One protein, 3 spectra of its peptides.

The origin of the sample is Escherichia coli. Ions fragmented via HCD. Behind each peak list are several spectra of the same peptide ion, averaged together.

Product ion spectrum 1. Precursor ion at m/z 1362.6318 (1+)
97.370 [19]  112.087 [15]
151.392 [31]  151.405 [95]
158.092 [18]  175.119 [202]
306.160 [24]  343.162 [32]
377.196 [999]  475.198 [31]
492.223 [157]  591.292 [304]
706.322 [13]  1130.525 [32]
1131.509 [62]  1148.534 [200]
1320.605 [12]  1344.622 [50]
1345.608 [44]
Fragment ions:
mz,ion
175.119,y1
306.160,y2
377.196,y3
492.223,y4
591.292,y5
706.322,y6
1148.534,y10
343.162,b3
1130.525,y10-H2O
1131.509,y10-NH3
1344.622,precursor-H2O
1345.608,precursor-NH3
112.087,R-NH3 immonium
First choice: VDQLSNDVN(deam)AMR
Conf.: 0.99

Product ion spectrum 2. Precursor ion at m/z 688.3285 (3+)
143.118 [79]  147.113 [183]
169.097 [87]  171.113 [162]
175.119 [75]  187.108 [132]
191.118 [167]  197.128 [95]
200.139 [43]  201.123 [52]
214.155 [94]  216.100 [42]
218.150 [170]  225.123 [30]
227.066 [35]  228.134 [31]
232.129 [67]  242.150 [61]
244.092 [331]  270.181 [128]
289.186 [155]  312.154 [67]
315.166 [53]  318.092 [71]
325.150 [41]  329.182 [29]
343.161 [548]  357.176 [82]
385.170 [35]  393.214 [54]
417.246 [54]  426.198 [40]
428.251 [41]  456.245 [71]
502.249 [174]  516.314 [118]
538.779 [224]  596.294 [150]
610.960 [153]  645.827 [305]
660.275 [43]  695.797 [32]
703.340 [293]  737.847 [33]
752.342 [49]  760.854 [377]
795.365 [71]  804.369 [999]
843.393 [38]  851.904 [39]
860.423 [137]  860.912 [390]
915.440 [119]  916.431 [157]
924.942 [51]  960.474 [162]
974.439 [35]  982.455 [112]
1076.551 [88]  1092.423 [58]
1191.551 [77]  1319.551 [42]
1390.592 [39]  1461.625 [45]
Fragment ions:
mz,ion
147.113,y1
218.150,y2
289.186,y3
417.246,y4
516.314,y5
1076.551,y10
538.779,y10 2+
596.294,y11 2+
645.827,y12 2+
703.340,y13 2+
760.854,y14 2+
804.369,y15 2+
860.912,y16 2+
924.942,y17 2+
982.455,y18 2+
343.161,b3
456.245,b4
200.139,y2-H2O
201.123,y2-NH3
752.342,y14-NH3 2+
795.365,y15-H2O 2+
851.904,y16-H2O 2+
916.431,y17-NH3 2+
325.150,b3-H2O
187.108,a2
315.166,a3
428.251,a4
214.155,int QL-CO
216.100,int DQ-CO
228.134,int VQ
242.150,int QL
244.092,int DQ
318.092,int SN(deam)D
329.182,int QLS
357.176,int DQL
First choice: VDQLSN(deam)DVN(deam)AMRSDVQAAK
Conf.: 0.99

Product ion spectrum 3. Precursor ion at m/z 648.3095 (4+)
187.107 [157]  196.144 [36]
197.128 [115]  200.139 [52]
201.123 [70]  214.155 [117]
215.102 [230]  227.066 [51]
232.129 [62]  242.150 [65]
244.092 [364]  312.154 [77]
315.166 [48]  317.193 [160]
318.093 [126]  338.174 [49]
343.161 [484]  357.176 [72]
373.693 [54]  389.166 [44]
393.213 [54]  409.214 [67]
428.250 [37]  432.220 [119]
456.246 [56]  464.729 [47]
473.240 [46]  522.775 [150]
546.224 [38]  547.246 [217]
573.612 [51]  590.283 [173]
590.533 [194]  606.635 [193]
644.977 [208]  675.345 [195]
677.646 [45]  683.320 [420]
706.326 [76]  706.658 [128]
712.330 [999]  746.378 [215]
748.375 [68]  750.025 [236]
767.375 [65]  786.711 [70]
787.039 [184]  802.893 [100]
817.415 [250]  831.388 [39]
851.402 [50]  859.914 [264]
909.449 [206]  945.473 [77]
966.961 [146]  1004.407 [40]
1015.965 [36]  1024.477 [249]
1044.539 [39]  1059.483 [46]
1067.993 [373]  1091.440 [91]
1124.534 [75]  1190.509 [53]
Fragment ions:
mz,ion
317.193,y3
432.220,y4
547.246,y5
675.345,y6
338.174,y6 2+
746.378,y7
373.693,y7 2+
817.415,y8
409.214,y8 2+
945.473,y9
473.240,y9 2+
1044.539,y10
522.775,y10 2+
767.375,y14 2+
802.893,y15 2+
859.914,y16 2+
573.612,y16 3+
909.449,y17 2+
606.635,y17 3+
966.961,y18 2+
644.977,y18 3+
1024.477,y19 2+
683.320,y19 3+
1067.993,y20 2+
712.330,y20 3+
1124.534,y21 2+
750.025,y21 3+
215.102,b2
343.161,b3
456.246,b4
464.729,y9-NH3 2+
851.402,y16-NH3 2+
1015.965,y19-NH3 2+
1059.483,y20-NH3 2+
187.107,a2
315.166,a3
428.250,a4
200.139,int AK
201.123,int LS
214.155,int QL-CO
242.150,int QL
244.092,int DQ
318.093,int SN(deam)D
357.176,int DQL
First choice: VDQLSN(deam)DVNAMRSDVQAAKDDAAR
Conf.: 0.99

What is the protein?
Major outer membrane lipoprotein Lpp (lpp, P69776).

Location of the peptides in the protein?
VDQLSNDVNAMR (41-52), VDQLSNDVNAMRSDVQAAK (41-59), VDQLSNDVNAMRSDVQAAKDDAAR (41-64).

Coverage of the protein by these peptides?
24 of its 78 residues (31%).